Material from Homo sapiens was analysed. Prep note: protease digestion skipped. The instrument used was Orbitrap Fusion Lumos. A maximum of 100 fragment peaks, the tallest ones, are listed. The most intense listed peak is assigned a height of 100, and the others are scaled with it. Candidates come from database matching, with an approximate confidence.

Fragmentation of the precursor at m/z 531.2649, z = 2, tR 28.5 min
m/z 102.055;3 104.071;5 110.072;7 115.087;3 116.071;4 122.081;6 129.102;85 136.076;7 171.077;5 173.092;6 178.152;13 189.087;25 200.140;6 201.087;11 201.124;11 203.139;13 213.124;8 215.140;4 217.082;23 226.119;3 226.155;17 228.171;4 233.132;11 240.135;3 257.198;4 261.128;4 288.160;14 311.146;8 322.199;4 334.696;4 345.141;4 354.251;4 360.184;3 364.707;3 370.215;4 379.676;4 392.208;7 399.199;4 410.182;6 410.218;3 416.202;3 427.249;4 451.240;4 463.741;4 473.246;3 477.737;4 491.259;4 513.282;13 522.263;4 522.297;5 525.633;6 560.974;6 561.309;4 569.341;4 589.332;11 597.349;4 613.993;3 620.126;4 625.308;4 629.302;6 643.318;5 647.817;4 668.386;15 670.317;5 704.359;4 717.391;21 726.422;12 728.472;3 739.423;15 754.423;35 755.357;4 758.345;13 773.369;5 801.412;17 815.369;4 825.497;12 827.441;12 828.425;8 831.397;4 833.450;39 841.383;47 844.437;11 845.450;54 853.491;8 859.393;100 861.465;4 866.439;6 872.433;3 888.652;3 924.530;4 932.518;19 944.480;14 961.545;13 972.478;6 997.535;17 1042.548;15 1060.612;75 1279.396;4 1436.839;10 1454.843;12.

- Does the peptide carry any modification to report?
  No, there is none to report.

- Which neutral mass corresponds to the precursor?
  By the relation M = (m/z − 1.00728) × 2, M is 1060.515 Da.

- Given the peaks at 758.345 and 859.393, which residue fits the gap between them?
  For a gap of 101.048, the match is threonine (T), with residue mass 101.048.

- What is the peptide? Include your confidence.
  SEQQRETLA
Reliability: very strong

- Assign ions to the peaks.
  102.055 is imm(E); 189.087 is a2; 203.139 is y2; 217.082 is b2; 345.141 is b3; 379.676 is b6++; 477.737 is b8-H2O++; 522.263 is p-H2O++; 589.332 is y5; 629.302 is b5; 717.391 is y6; 758.345 is b6; 827.441 is y7-H2O; 828.425 is y7-NH3; 831.397 is a7; 841.383 is b7-H2O; 845.450 is y7; 859.393 is b7; 944.480 is a8; 972.478 is b8

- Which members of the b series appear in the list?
  b2, b3, b5, b6, b7 and b8.